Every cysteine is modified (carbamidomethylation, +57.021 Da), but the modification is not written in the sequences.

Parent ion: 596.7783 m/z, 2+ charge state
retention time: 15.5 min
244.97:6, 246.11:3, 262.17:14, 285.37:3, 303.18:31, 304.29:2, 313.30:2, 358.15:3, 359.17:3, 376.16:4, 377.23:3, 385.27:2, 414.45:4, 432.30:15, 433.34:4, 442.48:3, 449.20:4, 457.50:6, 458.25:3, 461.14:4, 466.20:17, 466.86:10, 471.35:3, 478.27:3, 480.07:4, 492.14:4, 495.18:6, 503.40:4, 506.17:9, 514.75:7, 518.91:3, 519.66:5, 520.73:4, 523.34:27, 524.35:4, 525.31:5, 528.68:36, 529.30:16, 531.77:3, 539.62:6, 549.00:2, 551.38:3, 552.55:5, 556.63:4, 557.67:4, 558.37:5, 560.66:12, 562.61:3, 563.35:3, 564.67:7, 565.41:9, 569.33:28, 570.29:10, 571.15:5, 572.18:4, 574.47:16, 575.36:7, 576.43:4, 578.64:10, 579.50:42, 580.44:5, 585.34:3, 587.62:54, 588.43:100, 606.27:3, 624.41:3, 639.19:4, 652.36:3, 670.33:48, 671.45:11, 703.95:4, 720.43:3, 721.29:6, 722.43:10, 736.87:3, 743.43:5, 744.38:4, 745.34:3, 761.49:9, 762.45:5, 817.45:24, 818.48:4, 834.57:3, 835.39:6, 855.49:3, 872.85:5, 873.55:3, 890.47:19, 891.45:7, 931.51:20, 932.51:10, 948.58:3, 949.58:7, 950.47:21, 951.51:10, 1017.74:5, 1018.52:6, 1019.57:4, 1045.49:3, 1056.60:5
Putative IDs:
  FNNFTHEQR (firm, 99%)
Modified residues: none
Molecular formula: C52H73N17O16
Calculated mass: 1191.5421 Da
Intensity explained: 43%
Bond coverage: 8 of 8
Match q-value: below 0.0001
From protein: Holo-[acyl-carrier-protein] synthase (acpS, A6QIR6)
Location: 38-46
Peaks accounted for: 303.18 -> y2+ | 432.30 -> y3+ | 569.33 -> y4+ | 670.33 -> y5+ | 817.45 -> y6+ | 931.51 -> y7+ | 466.20 -> y7++ | 1045.49 -> y8+ | 262.17 -> b2+ | 376.16 -> b3+ | 624.41 -> b5+ | 761.49 -> b6+ | 890.47 -> b7+ | 1018.52 -> b8+ | 551.38 -> y4-H2O+ | 652.36 -> y5-H2O+ | 358.15 -> b3-H2O+ | 506.17 -> b4-NH3+ | 606.27 -> b5-H2O+ | 743.43 -> b6-H2O+ | 523.34 -> b4+ or y8++ | 587.62 -> precursor-H2O++ | 433.34 -> y3+ 13C | 570.29 -> y4+ 13C | 671.45 -> y5+ 13C | 762.45 -> b6+ 13C | 818.48 -> y6+ 13C | 891.45 -> b7+ 13C | 932.51 -> y7+ 13C | 1019.57 -> b8+ 13C

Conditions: The sample comes from Staphylococcus aureus subsp. aureus str. Newman. The sample: strain: Newman; material: cells; medium: chemically defined medium without methionine; treatment: methionine addition after methionine deprivation; dose: 10 mM methionine; time: 240 min after methionine addition; method: Orbitrap Elite, label-free. Protein digestion was performed with trypsin. Fragmentation was done with CID. Fragment m/z values are accurate only to about 0.5.